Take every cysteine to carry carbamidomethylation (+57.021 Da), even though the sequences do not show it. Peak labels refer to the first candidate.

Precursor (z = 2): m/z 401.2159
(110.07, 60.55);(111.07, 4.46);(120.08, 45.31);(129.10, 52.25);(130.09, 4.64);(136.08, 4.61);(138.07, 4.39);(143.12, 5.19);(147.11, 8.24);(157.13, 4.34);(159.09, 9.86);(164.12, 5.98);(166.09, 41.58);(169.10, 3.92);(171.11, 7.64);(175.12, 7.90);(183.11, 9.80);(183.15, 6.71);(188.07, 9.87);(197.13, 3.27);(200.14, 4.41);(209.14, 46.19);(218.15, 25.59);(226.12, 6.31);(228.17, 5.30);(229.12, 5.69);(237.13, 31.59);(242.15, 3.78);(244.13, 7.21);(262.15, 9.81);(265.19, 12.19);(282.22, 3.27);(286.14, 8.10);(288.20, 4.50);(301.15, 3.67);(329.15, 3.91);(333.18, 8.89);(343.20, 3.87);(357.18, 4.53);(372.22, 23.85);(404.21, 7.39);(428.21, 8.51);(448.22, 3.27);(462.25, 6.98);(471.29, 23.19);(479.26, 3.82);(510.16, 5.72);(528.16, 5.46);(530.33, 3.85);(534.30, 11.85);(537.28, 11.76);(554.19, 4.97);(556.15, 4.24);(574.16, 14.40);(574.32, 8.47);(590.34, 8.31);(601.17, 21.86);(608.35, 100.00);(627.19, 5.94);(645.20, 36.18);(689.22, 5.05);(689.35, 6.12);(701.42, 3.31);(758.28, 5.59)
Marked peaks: y1 = 166.09, b2 = 237.13, b5 = 537.28, b4-H2O = 462.25, a2 = 209.14, internal-KDG = 301.15, internal-VKD = 343.20, H immonium = 110.07, F immonium = 120.08, H immonium 13C = 111.07
Top candidate: HVKDGVF, 80%
Measured neutral mass: 800.417 Da

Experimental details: The sample material stems from Caenorhabditis elegans. Sample conditions: strain: syp-4::ha(ie29); gfp::cosa-1(meIs8); genotype: HA-tagged SYP-4, GFP-tagged COSA-1; material: meiotic nuclei from germline; time: young adult (48 hours after L1); medium: peptone-enriched nematode growth medium with E. coli OP50; treatment: bait: anti-HA antibody (SYP-4::HA); extract: anti-HA immunoprecipitation, in-gel digestion. Proteolysis: chymotrypsin.